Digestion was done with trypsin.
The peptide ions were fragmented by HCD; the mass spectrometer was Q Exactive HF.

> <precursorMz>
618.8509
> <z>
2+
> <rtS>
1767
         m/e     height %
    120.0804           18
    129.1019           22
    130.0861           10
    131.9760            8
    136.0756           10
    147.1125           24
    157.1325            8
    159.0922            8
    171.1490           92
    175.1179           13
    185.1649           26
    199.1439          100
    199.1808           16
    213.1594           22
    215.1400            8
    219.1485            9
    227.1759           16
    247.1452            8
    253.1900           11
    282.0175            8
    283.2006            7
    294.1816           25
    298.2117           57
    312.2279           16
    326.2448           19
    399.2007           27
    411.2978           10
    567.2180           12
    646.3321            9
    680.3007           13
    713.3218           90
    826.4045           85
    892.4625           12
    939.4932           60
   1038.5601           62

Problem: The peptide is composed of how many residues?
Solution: Residues: 11.

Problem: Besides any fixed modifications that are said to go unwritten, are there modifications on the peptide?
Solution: No modifications to list.

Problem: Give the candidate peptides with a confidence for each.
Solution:
#1 VVVLLGEQHDK [99%]

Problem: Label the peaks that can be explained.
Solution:
199.1439 b2
171.1490 a2
713.3218 y6
826.4045 y7
1038.5601 y9
939.4932 y8
298.2117 b3
399.2007 y3
185.1649 int(VL-CO)
147.1125 y1
213.1594 int(VL)
129.1019 y1-H2O
326.2448 int(VLL)
227.1759 int(LL)
199.1808 int(LL-CO)
312.2279 int(VVL)
130.0861 y1-NH3
411.2978 b4

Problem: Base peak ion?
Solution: At m/z 199.1439: b2, corresponding to the first 2 residues (VV), charge 1+.

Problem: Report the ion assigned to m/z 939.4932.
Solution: What appears at m/z 939.4932 is y8, namely the last 8 residues (LLGEQHDK), charge 1+.

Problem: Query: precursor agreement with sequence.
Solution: The mass error is -0.1 ppm, as the calculated m/z is 618.8510.

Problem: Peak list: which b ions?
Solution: b2, b3 and b4.